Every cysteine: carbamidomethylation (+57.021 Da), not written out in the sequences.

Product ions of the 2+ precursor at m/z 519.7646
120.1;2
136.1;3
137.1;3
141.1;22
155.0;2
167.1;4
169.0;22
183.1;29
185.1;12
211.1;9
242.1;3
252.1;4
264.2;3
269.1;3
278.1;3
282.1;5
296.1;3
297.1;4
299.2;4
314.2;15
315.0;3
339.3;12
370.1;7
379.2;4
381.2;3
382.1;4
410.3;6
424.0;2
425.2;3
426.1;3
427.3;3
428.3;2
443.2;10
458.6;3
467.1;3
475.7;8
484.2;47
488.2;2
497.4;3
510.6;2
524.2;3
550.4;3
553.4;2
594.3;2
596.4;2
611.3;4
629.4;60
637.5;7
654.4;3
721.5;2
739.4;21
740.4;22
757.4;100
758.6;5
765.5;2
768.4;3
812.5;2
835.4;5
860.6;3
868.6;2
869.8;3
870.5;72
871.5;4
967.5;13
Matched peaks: y1 at 185.1, y2 at 314.2, y3 at 443.2, y4 at 629.4, y5 at 757.4, y5^2 at 379.2, y6 at 870.5, y7 at 967.5, y7^2 at 484.2, b2 at 169.0, b4 at 410.3, b5 at 596.4, y1-H2O at 167.1, y2-NH3 at 297.1, y3-H2O at 425.2, y4-H2O at 611.3, y5-H2O at 739.4, y5-NH3 at 740.4, b3-H2O at 264.2, a2 at 141.1, y6+i at 871.5
Suggested sequence: APIQWEER(+10.01)
Conf.: 99%
Also possible: none in contention
Modified residues: a heavy SILAC label on R8
Molecular formula: C40[13C]6H69N9[15N]4O14
Precursor mass error: -2.2 ppm
Share of listed intensity explained: 71%
Bond coverage: 7 of 7
From protein: Isocitrate dehydrogenase [NAD] subunit alpha, mitochondrial (IDH3A, P50213)
Position in protein: 59-66
Precursor neutral mass: 1037.515 Da
Stretches of unproven order: none

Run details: The specimen is from Homo sapiens. Conditions of this sample: strain: HEK293 Flp-In T-REx; material: whole cell lysate; medium: SILAC DMEM high glucose with 10% dialyzed FBS; time: 72 h after siRNA transfection; silac mix: TRABD siRNA versus non-targeting siRNA. Protein digestion was performed with trypsin. Acquisition details: instrument Orbitrap Ascend, fragmentation HCD. Fragment masses are of low resolution, good to about 0.5 m/z.